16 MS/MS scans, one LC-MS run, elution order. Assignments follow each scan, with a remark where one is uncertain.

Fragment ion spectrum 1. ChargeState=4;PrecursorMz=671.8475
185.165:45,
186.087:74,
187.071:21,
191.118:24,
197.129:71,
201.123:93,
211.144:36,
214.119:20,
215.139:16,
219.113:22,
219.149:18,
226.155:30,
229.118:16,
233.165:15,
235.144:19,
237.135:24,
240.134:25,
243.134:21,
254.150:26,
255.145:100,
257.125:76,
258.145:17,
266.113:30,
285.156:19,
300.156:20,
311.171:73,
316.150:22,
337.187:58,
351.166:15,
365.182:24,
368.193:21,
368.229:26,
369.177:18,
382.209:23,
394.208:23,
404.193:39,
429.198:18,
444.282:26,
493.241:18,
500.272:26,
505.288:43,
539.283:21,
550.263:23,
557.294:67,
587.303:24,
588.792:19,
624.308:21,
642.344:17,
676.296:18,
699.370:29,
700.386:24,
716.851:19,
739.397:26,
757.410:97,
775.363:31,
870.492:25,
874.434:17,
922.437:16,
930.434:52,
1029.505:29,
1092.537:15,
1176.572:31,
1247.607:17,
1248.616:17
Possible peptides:
#1 SLKEELGIEGPVNAAFVC(cam)AGHHIVH	near certain, 99%
Formula: C119H186N34O35S; Error: +2.5 ppm; Explained intensity: 54%; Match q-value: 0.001; Peptide ends: one end was not made by the enzyme
Assigned peaks:
y2: 255.145
y3: 368.229
y4: 505.288
y5: 642.344
y6: 699.370
y8: 930.434
y9: 1029.505
y10: 1176.572
y10(2+): 588.792
y11: 1247.607
y11(2+): 624.308
y13(2+): 716.851
b2: 201.123
b5: 587.303
b6: 700.386
b7: 757.410
b8: 870.492
b9(2+): 500.272
y2-H2O: 237.135
b7-H2O: 739.397
int(GPV): 254.150
int(NAA): 257.125
int(VNA): 285.156
int(ELG): 300.156
int(PVN): 311.171
int(GPVN): 368.193
int(PVNA): 382.209
int(NAAF): 404.193
int(EELG): 429.198
y11+i: 1248.616

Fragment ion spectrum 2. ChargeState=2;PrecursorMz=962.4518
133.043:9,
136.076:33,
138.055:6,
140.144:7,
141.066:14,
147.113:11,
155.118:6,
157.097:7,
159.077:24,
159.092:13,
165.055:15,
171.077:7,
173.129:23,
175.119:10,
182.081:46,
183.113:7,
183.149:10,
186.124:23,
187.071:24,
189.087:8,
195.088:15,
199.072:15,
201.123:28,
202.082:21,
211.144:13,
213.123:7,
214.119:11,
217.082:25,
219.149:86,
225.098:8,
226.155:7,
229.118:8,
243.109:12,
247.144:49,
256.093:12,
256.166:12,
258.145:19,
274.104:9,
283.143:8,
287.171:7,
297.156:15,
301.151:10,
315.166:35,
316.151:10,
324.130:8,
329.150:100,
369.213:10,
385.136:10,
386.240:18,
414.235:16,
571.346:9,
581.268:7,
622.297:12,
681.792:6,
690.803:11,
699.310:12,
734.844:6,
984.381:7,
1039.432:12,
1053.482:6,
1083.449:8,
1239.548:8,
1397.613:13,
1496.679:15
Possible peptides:
#1 LSNVNQMEHGETGVVFY	near certain, 99%
Formula: C84H126N22O28S; Error: +3.0 ppm; Explained intensity: 43%; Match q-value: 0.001; Peptide ends: one end was not made by the enzyme
Assigned peaks:
y1: 182.081
y2: 329.150
b2: 201.123
b3: 315.166
b4: 414.235
b9: 1053.482
b11: 1239.548
b13: 1397.613
b13(2+): 699.310
b14: 1496.679
b2-H2O: 183.113
b3-H2O: 297.156
b13-NH3(2+): 690.803
a2: 173.129
a3: 287.171
a4: 386.240
int(GVV): 256.166
int(TGV): 258.145
int(SNV-H2O): 283.143
int(SNV): 301.151
int(EHG): 324.130
immonium Y: 136.076

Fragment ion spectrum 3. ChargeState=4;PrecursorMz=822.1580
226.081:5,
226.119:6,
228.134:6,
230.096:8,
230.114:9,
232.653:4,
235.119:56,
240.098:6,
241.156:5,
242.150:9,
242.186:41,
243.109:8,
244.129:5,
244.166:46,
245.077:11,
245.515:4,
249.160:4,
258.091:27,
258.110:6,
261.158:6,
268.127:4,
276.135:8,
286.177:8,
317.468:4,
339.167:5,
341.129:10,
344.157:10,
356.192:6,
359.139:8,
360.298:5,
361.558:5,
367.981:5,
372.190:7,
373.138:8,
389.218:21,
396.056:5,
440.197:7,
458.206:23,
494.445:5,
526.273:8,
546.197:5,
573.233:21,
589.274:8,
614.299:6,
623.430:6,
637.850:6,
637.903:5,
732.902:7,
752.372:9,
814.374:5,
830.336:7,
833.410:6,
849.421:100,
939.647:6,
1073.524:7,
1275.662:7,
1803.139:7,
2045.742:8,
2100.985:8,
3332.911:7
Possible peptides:
#1 LKPC(cam)TVDEQLMNTQNIQFLYPPEHQNK	toss-up, 60%
Assigned peaks:
y2: 261.158
y3: 389.218
y4: 526.273
y6: 752.372
y7: 849.421
b2: 242.186
y2-NH3: 244.129
y3-NH3: 372.190
int(PC(cam)T-H2O): 341.129
int(NTQ): 344.157
int(QNI): 356.192
int(PC(cam)T): 359.139
int(DEQ): 373.138
int(PC(cam)TV): 458.206
int(PC(cam)TVD): 573.233
int(PPEHQ): 589.274

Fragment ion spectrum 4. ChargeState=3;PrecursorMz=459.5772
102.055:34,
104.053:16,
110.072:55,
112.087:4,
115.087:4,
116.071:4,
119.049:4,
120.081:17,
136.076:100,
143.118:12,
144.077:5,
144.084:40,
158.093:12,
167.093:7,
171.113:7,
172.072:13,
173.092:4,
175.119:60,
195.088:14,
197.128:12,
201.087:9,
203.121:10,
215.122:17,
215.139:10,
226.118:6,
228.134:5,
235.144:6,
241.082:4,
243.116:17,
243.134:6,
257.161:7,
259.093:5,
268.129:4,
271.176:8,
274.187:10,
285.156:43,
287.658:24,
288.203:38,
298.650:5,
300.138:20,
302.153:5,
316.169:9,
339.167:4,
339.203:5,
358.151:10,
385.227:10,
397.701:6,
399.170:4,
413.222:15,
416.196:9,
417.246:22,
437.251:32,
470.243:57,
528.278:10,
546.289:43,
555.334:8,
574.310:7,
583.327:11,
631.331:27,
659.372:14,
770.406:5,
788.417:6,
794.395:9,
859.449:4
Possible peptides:
#1 NGLMVAEIEELR at M+3	near certain, 99%
Formula: C58H100N16O20S; Explained intensity: 36%; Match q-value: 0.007
Assigned peaks:
y1: 175.119
y2: 288.203
y3: 417.246
y4: 546.289
y5: 659.372
y6: 788.417
y7: 859.449
b2: 172.072
b3: 285.156
b4: 416.196
y1-NH3: 158.093
y2-NH3: 271.176
y4-H2O: 528.278
y6-H2O: 770.406
b3-NH3: 268.129
b4-NH3: 399.170
a2: 144.077
a3: 257.161
int(GLM): 302.153
immonium E: 102.055
immonium M: 104.053
immonium R-NH3: 112.087

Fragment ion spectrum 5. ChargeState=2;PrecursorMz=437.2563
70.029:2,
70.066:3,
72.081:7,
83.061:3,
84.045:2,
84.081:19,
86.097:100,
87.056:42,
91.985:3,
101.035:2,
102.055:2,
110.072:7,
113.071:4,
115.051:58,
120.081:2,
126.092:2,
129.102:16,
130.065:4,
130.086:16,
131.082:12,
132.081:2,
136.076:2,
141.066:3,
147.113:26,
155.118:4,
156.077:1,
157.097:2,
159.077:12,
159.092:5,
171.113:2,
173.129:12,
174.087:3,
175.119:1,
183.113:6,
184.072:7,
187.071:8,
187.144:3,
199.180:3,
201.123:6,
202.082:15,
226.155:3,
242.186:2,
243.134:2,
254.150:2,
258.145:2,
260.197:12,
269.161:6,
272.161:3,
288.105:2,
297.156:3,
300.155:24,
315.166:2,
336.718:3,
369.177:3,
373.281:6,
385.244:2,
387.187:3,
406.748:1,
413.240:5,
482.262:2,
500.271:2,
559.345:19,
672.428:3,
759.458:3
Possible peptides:
#1 (carb)-ASLGELIK	very likely, 85%
Formula: C38H68N10O13; Error: +1.5 ppm; Explained intensity: 81%; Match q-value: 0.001
Assigned peaks:
y1: 147.113
y2: 260.197
y3: 373.281
y5: 559.345
y6: 672.428
y6(2+): 336.718
y7: 759.458
b1: 115.051
b2: 202.082
b3: 315.166
y1-H2O: 129.102
y1-NH3: 130.086
y2-H2O: 242.186
b2-H2O: 184.072
b3-H2O: 297.156
a1: 87.056
a2: 174.087
int(GE-CO): 159.077
int(LG): 171.113
int(SL-CO): 173.129
int(SL-H2O): 183.113
int(GE): 187.071
int(SL): 201.123
int(EL): 243.134
int(SLG): 258.145
int(LGE): 300.155
int(SLGE): 387.187
int(LGEL): 413.240
immonium E-H2O: 84.045
immonium K-NH3: 84.081
immonium L/I: 86.097
immonium E: 102.055

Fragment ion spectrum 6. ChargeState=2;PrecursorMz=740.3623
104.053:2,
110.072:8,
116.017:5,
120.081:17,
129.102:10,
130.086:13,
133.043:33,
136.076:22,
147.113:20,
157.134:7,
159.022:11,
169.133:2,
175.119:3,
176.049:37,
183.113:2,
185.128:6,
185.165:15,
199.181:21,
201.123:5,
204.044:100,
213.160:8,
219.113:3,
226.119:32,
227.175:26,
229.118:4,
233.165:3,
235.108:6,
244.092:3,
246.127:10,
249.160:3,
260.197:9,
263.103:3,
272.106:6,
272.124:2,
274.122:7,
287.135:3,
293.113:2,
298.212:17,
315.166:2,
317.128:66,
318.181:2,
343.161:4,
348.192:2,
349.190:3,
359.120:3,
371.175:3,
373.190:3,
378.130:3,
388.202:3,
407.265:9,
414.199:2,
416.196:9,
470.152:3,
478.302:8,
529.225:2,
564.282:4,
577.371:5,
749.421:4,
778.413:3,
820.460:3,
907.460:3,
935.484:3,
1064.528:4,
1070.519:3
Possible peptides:
#1 (carb)-C(cam)LVEDAGDVAFIK	very likely, 90%
Formula: C64H102N16O22S; Error: +1.7 ppm; Explained intensity: 62%; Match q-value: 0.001
Assigned peaks:
y1: 147.113
y2: 260.197
y3: 407.265
y4: 478.302
y5: 577.371
y7: 749.421
y8: 820.460
y9: 935.484
y10: 1064.528
b1: 204.044
b2: 317.128
b3: 416.196
y1-H2O: 129.102
y1-NH3: 130.086
a1: 176.049
a3: 388.202
int(LV-CO): 185.165
int(VE-CO): 201.123
int(LV): 213.160
int(AF): 219.113
int(VE): 229.118
int(DAG): 244.092
int(GDV): 272.124
int(VAF): 318.181
int(AGDV): 343.161
int(DAGD): 359.120
immonium F: 120.081
immonium C(cam): 133.043

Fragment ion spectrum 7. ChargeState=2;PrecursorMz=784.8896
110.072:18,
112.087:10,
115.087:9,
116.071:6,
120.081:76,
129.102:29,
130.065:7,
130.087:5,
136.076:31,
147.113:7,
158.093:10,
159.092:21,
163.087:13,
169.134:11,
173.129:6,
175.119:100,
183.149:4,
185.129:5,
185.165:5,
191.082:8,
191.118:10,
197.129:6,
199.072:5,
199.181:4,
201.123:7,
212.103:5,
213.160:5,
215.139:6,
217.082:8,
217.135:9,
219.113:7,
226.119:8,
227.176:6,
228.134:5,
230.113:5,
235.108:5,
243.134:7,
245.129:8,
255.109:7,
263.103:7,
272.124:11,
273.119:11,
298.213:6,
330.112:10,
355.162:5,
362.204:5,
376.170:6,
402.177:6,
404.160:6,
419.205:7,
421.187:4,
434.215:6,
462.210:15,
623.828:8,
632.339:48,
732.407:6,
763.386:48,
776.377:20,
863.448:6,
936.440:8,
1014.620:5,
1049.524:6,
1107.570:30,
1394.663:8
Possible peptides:
#1 (carb)-FDRPFMVIVMDR	very likely, 85%
Formula: C70H109N19O18S2; Error: +0.5 ppm; Explained intensity: 54%; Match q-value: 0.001
Assigned peaks:
y1: 175.119
y3: 421.187
y6: 732.407
y7: 863.448
y9: 1107.570
y10(2+): 632.339
b1: 191.082
b3: 462.210
b7: 936.440
b8: 1049.524
b11: 1394.663
y1-NH3: 158.093
y2-NH3: 273.119
y3-NH3: 404.160
y10-NH3(2+): 623.828
a1: 163.087
a3: 434.215
prec-NH3(2+): 776.377
int(VI-CO): 185.165
int(VI): 213.160
int(PF-CO): 217.135
int(PF): 245.129
int(PFM): 376.170
immonium R-NH3: 112.087
immonium F: 120.081

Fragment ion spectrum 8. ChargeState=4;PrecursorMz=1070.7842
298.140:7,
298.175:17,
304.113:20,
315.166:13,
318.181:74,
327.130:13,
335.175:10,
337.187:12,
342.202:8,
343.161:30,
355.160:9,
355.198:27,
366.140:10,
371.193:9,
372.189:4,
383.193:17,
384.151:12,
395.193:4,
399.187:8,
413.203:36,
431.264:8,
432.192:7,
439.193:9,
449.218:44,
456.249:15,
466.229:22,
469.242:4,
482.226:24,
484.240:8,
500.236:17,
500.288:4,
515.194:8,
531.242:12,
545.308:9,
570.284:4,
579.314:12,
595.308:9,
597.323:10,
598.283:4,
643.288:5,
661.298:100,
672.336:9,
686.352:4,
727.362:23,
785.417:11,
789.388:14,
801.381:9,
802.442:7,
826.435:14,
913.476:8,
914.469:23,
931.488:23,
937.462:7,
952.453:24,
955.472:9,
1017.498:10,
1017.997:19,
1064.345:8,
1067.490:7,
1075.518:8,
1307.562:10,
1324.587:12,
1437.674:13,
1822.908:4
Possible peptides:
#1 VFALNSGLEPVTDSINVEIMNPDGITLLQEDYKPDNGMK at M+3	likely, 75%
#2 VFALNSGLEPVTDSIN(deam)VEIMNPDGITLLQEDYKPDNGMK at M+2	long shot, 5%
#3 VFALNSGLEPVTDSINVEIMN(deam)PDGITLLQEDYKPDNGMK at M+2	long shot, 5%
Assigned peaks for the first candidate:
y3: 335.175
y4: 449.218
y6: 661.298
y7: 789.388
y7(2+): 395.193
y8: 952.453
y9: 1067.490
y11: 1324.587
y12: 1437.674
y18(2+): 1017.498
b3: 318.181
b4: 431.264
b5: 545.308
b8: 802.442
b9: 931.488
y4-NH3: 432.192
y6-H2O: 643.288
y11-NH3: 1307.562
b7-NH3: 672.336
b8-NH3: 785.417
b9-H2O: 913.476
b9-NH3: 914.469
int(PVT): 298.175
int(TDS): 304.113
int(LNS): 315.166
int(NPD): 327.130
int(VEI): 342.202
int(NVE): 343.161
int(LQE): 371.193
int(LNSG): 372.189
int(PDGI): 383.193
int(NPDG): 384.151
int(PVTD): 413.203
int(PDGIT): 484.240
int(PVTDS): 500.236
int(PDNGM): 515.194
int(PDGITL): 597.323
y18(2+)+i: 1017.997

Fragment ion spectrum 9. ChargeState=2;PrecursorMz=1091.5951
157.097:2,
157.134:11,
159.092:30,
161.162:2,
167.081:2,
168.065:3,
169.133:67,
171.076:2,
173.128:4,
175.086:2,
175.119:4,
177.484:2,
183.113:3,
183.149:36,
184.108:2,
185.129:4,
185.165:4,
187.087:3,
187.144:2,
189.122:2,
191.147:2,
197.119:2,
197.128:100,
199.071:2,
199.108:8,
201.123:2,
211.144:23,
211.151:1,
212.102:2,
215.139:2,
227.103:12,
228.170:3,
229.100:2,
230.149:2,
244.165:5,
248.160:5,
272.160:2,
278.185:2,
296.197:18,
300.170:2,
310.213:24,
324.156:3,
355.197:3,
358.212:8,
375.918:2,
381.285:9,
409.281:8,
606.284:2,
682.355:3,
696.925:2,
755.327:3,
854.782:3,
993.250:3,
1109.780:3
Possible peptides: unidentified

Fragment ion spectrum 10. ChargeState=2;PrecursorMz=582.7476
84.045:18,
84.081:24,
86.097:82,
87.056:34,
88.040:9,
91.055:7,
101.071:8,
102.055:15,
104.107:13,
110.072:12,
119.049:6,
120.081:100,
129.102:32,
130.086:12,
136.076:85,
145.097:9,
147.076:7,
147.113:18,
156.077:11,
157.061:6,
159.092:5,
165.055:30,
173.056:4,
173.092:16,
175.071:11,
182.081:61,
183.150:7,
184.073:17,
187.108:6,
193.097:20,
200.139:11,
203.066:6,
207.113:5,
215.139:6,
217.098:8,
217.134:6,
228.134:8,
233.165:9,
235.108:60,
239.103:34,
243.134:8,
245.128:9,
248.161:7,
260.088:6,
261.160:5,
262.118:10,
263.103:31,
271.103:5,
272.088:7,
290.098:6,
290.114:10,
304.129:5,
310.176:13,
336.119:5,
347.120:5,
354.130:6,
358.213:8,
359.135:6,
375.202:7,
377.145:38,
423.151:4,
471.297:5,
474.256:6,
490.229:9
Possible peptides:
#1 DFNLFSSDGY	near certain, 99%
Formula: C53H69N11O19; Error: +3.0 ppm; Explained intensity: 64%; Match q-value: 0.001; Peptide ends: one end was not made by the enzyme
Assigned peaks:
y1: 182.081
y2: 239.103
y3: 354.130
b2: 263.103
b3: 377.145
b4: 490.229
y3-H2O: 336.119
y4-H2O: 423.151
b3-H2O: 359.135
a1: 88.040
a2: 235.108
int(SS-CO): 147.076
int(SS-H2O): 157.061
int(DG): 173.056
int(SS): 175.071
int(NL-CO): 200.139
int(SD): 203.066
int(NL): 228.134
int(LF-CO): 233.165
int(SDG): 260.088
int(LF): 261.160
int(FN): 262.118
int(SSD-H2O): 272.088
int(SSD): 290.098
int(SSDG): 347.120
int(FNL): 375.202
immonium L/I: 86.097
immonium N: 87.056
immonium F: 120.081
immonium Y: 136.076

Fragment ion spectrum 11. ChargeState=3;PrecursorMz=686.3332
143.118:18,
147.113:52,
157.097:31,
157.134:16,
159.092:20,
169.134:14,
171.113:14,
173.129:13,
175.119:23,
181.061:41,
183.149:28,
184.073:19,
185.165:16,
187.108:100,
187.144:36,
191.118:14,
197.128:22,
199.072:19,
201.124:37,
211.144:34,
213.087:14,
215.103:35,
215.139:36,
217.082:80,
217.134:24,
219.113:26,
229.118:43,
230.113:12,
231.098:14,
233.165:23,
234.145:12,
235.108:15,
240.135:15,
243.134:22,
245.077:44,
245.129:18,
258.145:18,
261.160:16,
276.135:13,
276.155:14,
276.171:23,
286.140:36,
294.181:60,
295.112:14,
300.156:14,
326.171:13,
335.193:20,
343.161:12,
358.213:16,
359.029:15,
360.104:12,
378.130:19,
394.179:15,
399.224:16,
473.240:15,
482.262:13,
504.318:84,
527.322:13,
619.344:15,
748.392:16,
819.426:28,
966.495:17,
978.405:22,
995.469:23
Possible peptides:
#1 DEDN(deam)FVKELFAEDPLFK	very likely, 90%
Formula: C95H137N19O32; Error: +4.9 ppm; Explained intensity: 32%; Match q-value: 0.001
Assigned peaks:
y1: 147.113
y2: 294.181
y4: 504.318
y5: 619.344
y6: 748.392
y7: 819.426
y8: 966.495
b2: 245.077
b3: 360.104
b8: 978.405
y2-H2O: 276.171
a2: 217.082
int(DPL): 326.171
int(PLF): 358.213
int(DN(deam)F): 378.130
int(DPLF): 473.240

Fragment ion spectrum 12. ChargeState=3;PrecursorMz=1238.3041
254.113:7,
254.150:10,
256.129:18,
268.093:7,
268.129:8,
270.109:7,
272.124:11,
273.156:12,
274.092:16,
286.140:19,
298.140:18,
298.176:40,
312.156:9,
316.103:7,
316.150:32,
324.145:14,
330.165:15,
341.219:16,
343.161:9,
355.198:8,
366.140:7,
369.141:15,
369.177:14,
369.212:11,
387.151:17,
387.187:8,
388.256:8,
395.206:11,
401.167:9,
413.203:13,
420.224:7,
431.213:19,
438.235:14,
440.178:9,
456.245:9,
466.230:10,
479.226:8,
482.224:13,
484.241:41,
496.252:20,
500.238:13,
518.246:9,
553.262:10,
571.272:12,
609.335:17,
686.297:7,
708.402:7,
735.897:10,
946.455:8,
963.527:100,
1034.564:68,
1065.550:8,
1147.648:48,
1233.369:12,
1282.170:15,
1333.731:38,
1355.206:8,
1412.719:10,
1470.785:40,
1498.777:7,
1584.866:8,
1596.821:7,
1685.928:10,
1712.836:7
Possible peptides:
#1 TTLDSPTGLDFSEVLTNSFTIHWLAPSAVITGYR at M+3	very likely, 90%
Formula: C169H257N41O53; Explained intensity: 69%; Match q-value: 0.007
Assigned peaks:
y3: 395.206
y4: 496.252
y5: 609.335
y6: 708.402
y9: 963.527
y10: 1034.564
y11: 1147.648
y12: 1333.731
y13: 1470.785
y13(2+): 735.897
y24(2+): 1355.206
y25(2+): 1412.719
y29(2+): 1596.821
b4: 431.213
b5: 518.246
y4-NH3: 479.226
b3-H2O: 298.176
b4-H2O: 413.203
b5-H2O: 500.238
int(PTG): 256.129
int(SPT-H2O): 268.129
int(SPT): 286.140
int(LDS-H2O): 298.140
int(TLD-H2O): 312.156
int(LDS): 316.150
int(HW): 324.145
int(TLD): 330.165
int(SPTG): 343.161
int(PSAV): 355.198
int(PTGL): 369.212
int(TGLD): 387.187
int(DSPT): 401.167
int(PTGLD): 484.241

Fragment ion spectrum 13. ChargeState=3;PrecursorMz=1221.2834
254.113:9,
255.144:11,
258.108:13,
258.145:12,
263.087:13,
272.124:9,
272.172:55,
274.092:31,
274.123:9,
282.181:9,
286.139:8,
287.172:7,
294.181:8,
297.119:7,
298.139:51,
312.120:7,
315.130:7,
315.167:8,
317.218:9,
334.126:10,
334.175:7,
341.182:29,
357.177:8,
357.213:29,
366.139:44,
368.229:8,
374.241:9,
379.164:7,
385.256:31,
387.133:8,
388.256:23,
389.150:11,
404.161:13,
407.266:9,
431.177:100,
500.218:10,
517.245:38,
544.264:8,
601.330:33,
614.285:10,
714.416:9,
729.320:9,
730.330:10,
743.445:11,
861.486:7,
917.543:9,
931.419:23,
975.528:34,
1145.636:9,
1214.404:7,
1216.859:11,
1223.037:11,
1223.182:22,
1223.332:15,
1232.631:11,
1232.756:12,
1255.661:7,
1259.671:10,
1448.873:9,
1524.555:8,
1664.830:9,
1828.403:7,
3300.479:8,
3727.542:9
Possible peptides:
#1 KDLC(cam)PDTTPLLEDQIEKEFENAVNFISEIPR at M+1	very likely, 90%
Formula: C161H254N40O55S; Explained intensity: 37%; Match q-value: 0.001
Assigned peaks:
y2: 272.172
y3: 385.256
y5: 601.330
y6: 714.416
y7: 861.486
y8: 975.528
y10: 1145.636
y11: 1259.671
y14: 1664.830
b3: 357.213
b4: 517.245
b6: 729.320
b8: 931.419
y2-NH3: 255.144
y3-NH3: 368.229
b4-NH3: 500.218
int(ENA-H2O): 297.119
int(ENA): 315.130
int(DQI): 357.177
int(DLC(cam)): 389.150
b6+i: 730.330

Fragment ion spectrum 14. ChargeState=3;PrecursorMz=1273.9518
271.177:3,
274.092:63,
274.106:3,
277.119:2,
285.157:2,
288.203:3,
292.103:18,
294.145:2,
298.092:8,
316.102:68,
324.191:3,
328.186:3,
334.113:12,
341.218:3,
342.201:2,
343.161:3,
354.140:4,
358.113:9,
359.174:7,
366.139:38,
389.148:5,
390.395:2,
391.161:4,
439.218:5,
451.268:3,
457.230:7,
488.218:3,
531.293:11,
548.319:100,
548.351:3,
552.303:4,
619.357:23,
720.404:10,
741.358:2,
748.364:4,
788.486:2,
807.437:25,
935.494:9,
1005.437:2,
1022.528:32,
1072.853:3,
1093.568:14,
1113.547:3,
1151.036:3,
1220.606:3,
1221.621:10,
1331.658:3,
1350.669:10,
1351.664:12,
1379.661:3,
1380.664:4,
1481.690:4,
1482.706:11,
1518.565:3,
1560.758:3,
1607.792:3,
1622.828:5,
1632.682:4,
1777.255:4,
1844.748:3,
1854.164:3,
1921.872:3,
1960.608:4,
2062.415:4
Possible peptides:
#1 ELVDIFQSHFYGGLNEFIN(deam)LMEQASQSTAPYIR at M+1	toss-up, 45%
#2 ELVDIFQSHFYGGLN(deam)EFINLMEQASQSTAPYIR at M+1	toss-up, 40%
Assigned peaks for the first candidate:
y2: 288.203
y3: 451.268
y4: 548.319
y5: 619.357
y6: 720.404
y7: 807.437
y8: 935.494
y9: 1022.528
y10: 1093.568
y11: 1221.621
y12: 1350.669
y13(2+): 741.358
y22(2+): 1220.606
b3: 342.201
b4: 457.230
b11: 1379.661
y2-NH3: 271.177
y4-NH3: 531.293
b3-H2O: 324.191
b4-H2O: 439.218
b5-H2O: 552.303
a11: 1351.664
int(EF): 277.119
int(GLN): 285.157
int(LVD): 328.186
int(MEQ): 389.148
int(NEF): 391.161
b11+i: 1380.664

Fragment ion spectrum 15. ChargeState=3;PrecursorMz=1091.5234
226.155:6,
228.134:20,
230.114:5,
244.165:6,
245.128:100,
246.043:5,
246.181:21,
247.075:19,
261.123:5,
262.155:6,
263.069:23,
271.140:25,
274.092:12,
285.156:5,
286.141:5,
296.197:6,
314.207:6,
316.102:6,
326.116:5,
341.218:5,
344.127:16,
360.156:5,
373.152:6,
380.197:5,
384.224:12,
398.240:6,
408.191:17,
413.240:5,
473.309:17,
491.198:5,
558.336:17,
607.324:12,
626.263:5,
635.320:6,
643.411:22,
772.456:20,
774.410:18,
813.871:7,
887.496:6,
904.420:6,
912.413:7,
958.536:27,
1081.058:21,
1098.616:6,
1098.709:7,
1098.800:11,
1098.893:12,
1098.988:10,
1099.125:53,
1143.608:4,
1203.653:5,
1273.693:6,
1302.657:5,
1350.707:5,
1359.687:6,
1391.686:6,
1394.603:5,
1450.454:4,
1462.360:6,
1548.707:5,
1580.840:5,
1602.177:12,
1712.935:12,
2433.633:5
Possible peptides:
#1 DMPFYGGLC(cam)SFM(ox)HSGPVVAMIWEGLNIVK at M+1	very likely, 85%
Formula: C149H223N35O40S4; Explained intensity: 32%; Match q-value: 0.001
Assigned peaks:
y2: 246.181
y4: 473.309
y6: 643.411
y7: 772.456
y8: 958.536
y11: 1273.693
y16: 1712.935
b2: 247.075
b3: 344.127
b4: 491.198
b3-H2O: 326.116
int(GGL): 228.134
int(GLN): 285.156
int(PVV): 296.197
int(LNI): 341.218
int(WEG): 373.152
int(GLNI): 398.240
int(PFY): 408.191
int(PFYGGL): 635.320

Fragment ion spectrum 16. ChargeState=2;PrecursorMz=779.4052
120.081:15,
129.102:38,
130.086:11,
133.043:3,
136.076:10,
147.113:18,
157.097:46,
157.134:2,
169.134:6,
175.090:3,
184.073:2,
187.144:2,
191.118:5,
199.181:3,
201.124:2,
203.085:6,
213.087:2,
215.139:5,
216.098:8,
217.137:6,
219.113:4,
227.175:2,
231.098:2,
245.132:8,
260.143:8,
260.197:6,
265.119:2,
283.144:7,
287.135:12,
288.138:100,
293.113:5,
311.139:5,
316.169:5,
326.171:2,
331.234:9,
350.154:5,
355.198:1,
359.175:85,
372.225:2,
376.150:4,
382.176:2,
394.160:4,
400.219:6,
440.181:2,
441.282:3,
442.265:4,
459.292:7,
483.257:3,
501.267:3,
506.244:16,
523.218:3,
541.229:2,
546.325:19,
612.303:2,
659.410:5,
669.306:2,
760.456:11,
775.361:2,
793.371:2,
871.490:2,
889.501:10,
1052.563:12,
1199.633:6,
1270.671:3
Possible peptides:
#1 (carb)-LMAFYETISQAIK	very likely, 90%
Formula: C71H112N16O21S; Error: +3.2 ppm; Explained intensity: 91%; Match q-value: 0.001
Assigned peaks:
y1: 147.113
y2: 260.197
y3: 331.234
y4: 459.292
y5: 546.325
y6: 659.410
y7: 760.456
y8: 889.501
y9: 1052.563
y10: 1199.633
y11: 1270.671
b1: 157.097
b2: 288.138
b3: 359.175
b4: 506.244
b5: 669.306
y1-NH3: 130.086
y4-H2O: 441.282
y4-NH3: 442.265
y8-H2O: 871.490
a1: 129.102
a2: 260.143
int(MA-CO): 175.090
int(TI-CO): 187.144
int(AF-CO): 191.118
int(IS): 201.124
int(MA): 203.085
int(ET-H2O): 213.087
int(TI): 215.139
int(SQ): 216.098
int(AF): 219.113
int(ET): 231.098
int(YE-CO): 265.119
int(FY-CO): 283.144
int(SQA): 287.135
int(YE): 293.113
int(FY): 311.139
int(MAF): 350.154
int(YET-H2O): 376.150
int(AFY): 382.176
int(YET): 394.160
int(ISQA): 400.219
int(FYE): 440.181
int(FYET): 541.229
immonium F: 120.081
immonium Y: 136.076

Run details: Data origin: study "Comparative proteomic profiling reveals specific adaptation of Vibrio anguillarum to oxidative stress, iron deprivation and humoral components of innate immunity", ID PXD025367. The study examines how the fish pathogen Vibrio anguillarum adapts its proteome to conditions mimicking vibriosis: growth phase, oxidative stress, iron limitation and exposure to salmon serum (complement). Cell pellets and secretomes were profiled by label-free proteomics. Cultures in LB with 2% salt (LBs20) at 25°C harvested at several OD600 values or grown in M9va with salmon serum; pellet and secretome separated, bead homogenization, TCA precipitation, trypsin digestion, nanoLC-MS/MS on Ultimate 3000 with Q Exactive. The protease here was trypsin. Instrument used: Q Exactive. Fragmentation used: HCD.